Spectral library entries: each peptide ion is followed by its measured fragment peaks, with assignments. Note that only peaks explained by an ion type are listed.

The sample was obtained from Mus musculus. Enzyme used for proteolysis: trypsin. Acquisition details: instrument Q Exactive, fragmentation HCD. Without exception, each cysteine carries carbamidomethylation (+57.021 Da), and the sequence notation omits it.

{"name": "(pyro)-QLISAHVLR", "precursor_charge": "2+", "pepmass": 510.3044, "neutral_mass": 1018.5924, "msms": [[86.097, 1000, "immonium L/I"], [72.081, 290, "immonium V"], [110.071, 199, "immonium H"], [175.119, 163, "y1"], [682.397, 128, "y6"], [173.128, 127, "internal-IS-CO"], [84.045, 108, "a1"], [524.330, 81, "y4"], [201.123, 66, "internal-IS"], [197.128, 58, "a2"], [288.202, 56, "y2"], [101.071, 55, "immonium Q"], [262.668, 54, "y4^2+"], [387.271, 54, "y3"], [341.701, 48, "y6^2+"], [595.365, 44, "y5"], [298.186, 30, "y5^2+"], [183.113, 27, "internal-IS-H2O"], [310.212, 23, "a3"], [407.228, 15, "b4-H2O"], [158.092, 14, "y1-NH3"], [425.240, 13, "b4"]]}
Match confidence: 0.99